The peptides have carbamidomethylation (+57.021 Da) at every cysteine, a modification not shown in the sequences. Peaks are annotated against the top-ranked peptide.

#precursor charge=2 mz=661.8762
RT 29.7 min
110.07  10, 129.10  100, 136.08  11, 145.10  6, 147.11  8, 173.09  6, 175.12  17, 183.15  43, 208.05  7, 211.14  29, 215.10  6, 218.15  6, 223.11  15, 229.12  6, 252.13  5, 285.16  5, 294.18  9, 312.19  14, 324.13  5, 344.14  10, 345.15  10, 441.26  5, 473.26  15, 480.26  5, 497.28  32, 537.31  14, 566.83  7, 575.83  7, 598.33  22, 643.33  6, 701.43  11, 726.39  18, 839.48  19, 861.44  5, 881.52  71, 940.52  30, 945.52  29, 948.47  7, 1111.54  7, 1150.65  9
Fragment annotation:
ion	m/z
a2	145.10
b2	173.09
y1	175.12
b3-H2O	252.13
internal-TPL-H2O	294.18
internal-TPL	312.19
y4-NH3	480.26
y4	497.28
y10-H2O²⁺	566.83
y10²⁺	575.83
y5	598.33
y6	726.39
y7	839.48
y8	940.52
y10	1150.65
Leading candidate: ATPLTLQTPPQR [0.99]
PTMs: none; Calculated monoisotopic mass: 1321.7354 Da; Mass error: +1.8 ppm; Explained intensity: 32%; Bonds covered: 7 of 11; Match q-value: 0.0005; Residues whose order the peaks leave open: A1-T2, P3-L4, P9-Q11

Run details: Proteins were proteolysed with trypsin. Mass spectrometer: Q Exactive. Fragmentation method: HCD.